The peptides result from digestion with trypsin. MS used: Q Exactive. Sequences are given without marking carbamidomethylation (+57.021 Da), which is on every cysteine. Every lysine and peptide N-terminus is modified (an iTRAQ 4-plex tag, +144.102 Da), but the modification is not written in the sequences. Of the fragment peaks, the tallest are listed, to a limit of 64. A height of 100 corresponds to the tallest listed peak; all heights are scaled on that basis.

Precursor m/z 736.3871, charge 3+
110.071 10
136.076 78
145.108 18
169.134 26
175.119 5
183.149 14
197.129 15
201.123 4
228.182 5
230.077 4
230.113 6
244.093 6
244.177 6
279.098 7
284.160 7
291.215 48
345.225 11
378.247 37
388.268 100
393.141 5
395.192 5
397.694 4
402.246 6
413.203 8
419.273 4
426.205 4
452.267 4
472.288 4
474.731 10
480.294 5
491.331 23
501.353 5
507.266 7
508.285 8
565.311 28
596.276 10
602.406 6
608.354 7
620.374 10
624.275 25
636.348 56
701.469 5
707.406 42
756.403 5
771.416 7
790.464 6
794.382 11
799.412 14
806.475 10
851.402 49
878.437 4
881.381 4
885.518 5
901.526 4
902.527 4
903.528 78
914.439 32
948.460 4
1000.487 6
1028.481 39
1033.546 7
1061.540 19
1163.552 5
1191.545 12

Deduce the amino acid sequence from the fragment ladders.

Converting the precursor at m/z 736.3871 (3+) to neutral mass gives 2206.139 Da.

The y ladder begins at 19.018 (water plus a proton) and is read from the C-terminus:
y1 291.215: +272.197 = K(+144.10)
y2 378.247: +87.032 = S
y3 491.331: +113.084 = L/I
y4 620.374: +129.043 = E
y5 707.406: +87.032 = S
y6 806.475: +99.069 = V
y7 903.528: +97.053 = P
The gap from the last y ion to the whole peptide (MH+) is 1303.62, which corresponds to an unread stretch

b series, N-terminal end first, starting from the mass of a proton (1.007):
b1 244.177: +243.170 = V with the terminal +144.10
b2 345.225: +101.048 = T
b3 508.285: +163.060 = Y
b4 565.311: +57.026 = G
b5 636.348: +71.037 = A
b6 799.412: +163.064 = Y
b7 914.439: +115.027 = D
b8 1028.481: +114.042 = N
b9 1191.545: +163.064 = Y

Across the two ladders, b 1191.545 to the complement of y 903.528: 113.08 = L/I

So the match is VTYGAYDNYIPVSELSK, and its mass works out to 2206.140 Da. Note that the steps do not separate L from I.

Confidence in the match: 0.99
Labelled peaks:
mz,ion
136.076,Y immonium
145.108,cleaved tag
169.134,int(PV-CO)
197.129,int(PV)
201.123,int(LS)
230.077,int(DN)
244.177,b1
279.098,int(YD)
284.160,int(PVS)
291.215,y1
345.225,b2
378.247,y2
393.141,int(YDN)
413.203,int(PVSE)
452.267,y7++
480.294,a3
491.331,y3
508.285,b3
565.311,b4
608.354,a5
620.374,y4
636.348,b5
707.406,y5
771.416,a6
799.412,b6
806.475,y6
885.518,y7-H2O
903.528,y7
914.439,b7
1000.487,a8
1028.481,b8
1163.552,a9
1191.545,b9